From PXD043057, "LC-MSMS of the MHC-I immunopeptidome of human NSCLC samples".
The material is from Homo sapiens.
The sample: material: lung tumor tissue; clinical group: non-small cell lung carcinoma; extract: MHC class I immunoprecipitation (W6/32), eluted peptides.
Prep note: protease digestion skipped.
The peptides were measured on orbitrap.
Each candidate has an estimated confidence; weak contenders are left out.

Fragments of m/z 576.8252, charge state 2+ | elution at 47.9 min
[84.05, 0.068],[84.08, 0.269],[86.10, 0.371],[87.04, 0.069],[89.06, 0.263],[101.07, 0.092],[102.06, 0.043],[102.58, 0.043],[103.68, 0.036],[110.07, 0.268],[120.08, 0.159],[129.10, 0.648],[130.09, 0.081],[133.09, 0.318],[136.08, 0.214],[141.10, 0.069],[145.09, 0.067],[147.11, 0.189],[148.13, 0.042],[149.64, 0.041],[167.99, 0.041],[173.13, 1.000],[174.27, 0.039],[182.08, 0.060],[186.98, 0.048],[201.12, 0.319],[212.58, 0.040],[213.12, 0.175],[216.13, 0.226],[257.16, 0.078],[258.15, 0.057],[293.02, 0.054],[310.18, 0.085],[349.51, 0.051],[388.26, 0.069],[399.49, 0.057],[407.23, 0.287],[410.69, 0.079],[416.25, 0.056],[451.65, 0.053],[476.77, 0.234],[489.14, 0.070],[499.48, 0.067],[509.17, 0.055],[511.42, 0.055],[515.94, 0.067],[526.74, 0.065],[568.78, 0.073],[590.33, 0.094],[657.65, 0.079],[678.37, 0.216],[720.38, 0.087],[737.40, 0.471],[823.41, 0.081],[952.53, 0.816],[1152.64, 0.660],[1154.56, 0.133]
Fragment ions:
84.05  immonium Q-NH3
84.08  immonium K-NH3
86.10  immonium L/I
101.07  immonium Q
120.08  immonium F
129.10  y1-H2O
130.09  y1-NH3
147.11  y1
173.13  a2
201.12  b2
216.13  int. SK
257.16  y2-H2O
258.15  y2-NH3
388.26  y3
416.25  b4
476.77  y8²⁺
590.33  y5
720.38  y6-NH3
737.40  y6
952.53  y8
1152.64  prec
Best hit: TVSKFMAIQK
How sure: confident
Runners-up: none
Calculated monoisotopic mass: 1151.6373 Da
Explained intensity: 63%
Cleavages seen: 5 of 9
Species: Homo sapiens